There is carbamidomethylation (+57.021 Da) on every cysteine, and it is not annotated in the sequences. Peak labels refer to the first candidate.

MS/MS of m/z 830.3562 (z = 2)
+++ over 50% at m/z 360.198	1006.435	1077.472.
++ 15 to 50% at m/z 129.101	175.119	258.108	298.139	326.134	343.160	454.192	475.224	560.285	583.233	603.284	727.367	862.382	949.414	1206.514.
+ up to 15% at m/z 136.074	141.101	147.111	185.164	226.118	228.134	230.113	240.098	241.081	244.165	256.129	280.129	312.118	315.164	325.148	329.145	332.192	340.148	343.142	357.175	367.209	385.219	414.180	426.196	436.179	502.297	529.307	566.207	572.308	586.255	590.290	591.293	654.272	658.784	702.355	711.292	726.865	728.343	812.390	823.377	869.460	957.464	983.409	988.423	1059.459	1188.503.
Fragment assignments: 175.119 [y1 +R], 360.198 [y3 +GQ], 475.224 [y4 +D], 603.284 [y5 +Q], 702.355 [y6 +V], 862.382 [y7 +C], 949.414 [y8 +S], 1006.435 [y9 +G], 1077.472 [y10 +A], 1206.514 [y11 +E], 326.134 [b3 +(pyro)-QDV], 454.192 [b4 +Q], 583.233 [b5 +E], 654.272 [b6 +A], 711.292 [b7 +G], 586.255 [y5-NH3], 988.423 [y9-H2O], 1059.459 [y10-H2O], 1188.503 [y11-H2O], 658.784 [y12-H2O++], 436.179 [b4-H2O], 566.207 [b5-NH3], 298.139 [a3], 426.196 [a4], 228.134 [int. VQ], 230.113 [int. QE-CO], 240.098 [int. QE-H2O], 258.108 [int. QE], 329.145 [int. QEA], 343.160 [int. DVQ], 357.175 [int. VQE]
Peptide: (pyro)-QDVQEAGSCVQDGQR (confident)
Elemental formula: C64H102N22O28S
Mass error: +1.4 ppm
Explained intensity: 75%
Bond coverage: 11 of 14
Taxon: Homo sapiens

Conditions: Taxon: Homo sapiens. Sample conditions: clinical group: histologically normal; time: fetal; material: liver; extract: basic reversed-phase peptide fractionation; method: basic reversed-phase fractionation, LTQ Orbitrap Elite; fraction: 18. The fragmentation method was HCD.